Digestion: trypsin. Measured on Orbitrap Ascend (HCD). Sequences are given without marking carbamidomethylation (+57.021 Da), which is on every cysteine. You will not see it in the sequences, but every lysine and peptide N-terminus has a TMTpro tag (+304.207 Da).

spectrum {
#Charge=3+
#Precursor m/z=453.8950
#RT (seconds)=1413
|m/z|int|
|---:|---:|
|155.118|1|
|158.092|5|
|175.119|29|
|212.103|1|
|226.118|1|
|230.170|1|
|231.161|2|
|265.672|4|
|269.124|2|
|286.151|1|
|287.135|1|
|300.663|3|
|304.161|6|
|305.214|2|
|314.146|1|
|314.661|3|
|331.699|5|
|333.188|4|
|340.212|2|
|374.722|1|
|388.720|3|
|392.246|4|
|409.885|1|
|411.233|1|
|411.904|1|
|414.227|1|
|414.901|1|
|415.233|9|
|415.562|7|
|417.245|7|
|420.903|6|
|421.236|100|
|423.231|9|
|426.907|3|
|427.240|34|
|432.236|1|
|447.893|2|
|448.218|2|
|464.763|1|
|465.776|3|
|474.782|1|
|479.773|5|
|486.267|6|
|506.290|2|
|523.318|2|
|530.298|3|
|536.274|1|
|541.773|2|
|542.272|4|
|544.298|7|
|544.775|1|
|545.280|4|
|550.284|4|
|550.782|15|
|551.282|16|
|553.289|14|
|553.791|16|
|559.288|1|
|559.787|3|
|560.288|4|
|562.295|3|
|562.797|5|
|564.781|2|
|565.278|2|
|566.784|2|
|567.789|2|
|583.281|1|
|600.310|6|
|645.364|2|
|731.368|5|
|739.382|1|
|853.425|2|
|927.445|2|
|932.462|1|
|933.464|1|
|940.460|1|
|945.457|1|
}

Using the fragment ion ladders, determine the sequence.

Precursor m/z 453.8950, charge 3+, neutral mass 1358.663 Da.

Beginning at water plus a proton (19.018), read the y ions from the C-terminus:
y1 175.119: +156.101 = R
y2 304.161: +129.042 = E
y3 417.245: +113.084 = L/I
Step from the last y ion to MH+: 942.43 = a gap, left open

Start at 1.007 (a proton) and follow the b series from the N-terminus:
b1 392.246: +391.239 = S with the terminal +304.21
b2 506.290: +114.044 = N

Across the two ladders, b 506.290 to the complement of y 417.245: 437.14 = a gap, left open

Reading, N- to C-terminus: SN(437.14 Da)LER (unresolved stretches are given as masses). Leu and Ile weigh the same, so both are written L.

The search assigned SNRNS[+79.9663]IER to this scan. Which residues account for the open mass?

437.14 Da is RNS[+79.9663], whose residues add up to 437.142.
Its calculated mass is 1358.663 Da, and the precursor gives 1358.663.

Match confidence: 0.99
Peak labels: [(158.092, "y1-NH3"), (175.119, "y1"), (286.151, "y2-H2O"), (287.135, "y2-NH3"), (304.161, "y2"), (305.214, "tag ion"), (331.699, "b3²⁺"), (388.720, "b4²⁺"), (392.246, "b1"), (417.245, "y3"), (421.236, "p-H3PO4³⁺"), (423.231, "b5-H3PO4²⁺"), (447.893, "p-H2O³⁺"), (448.218, "p-NH3³⁺"), (479.773, "b6-H3PO4²⁺"), (486.267, "y4-H3PO4"), (506.290, "b2"), (544.298, "b7-H3PO4²⁺"), (600.310, "y5-H3PO4"), (645.364, "b3-NH3")]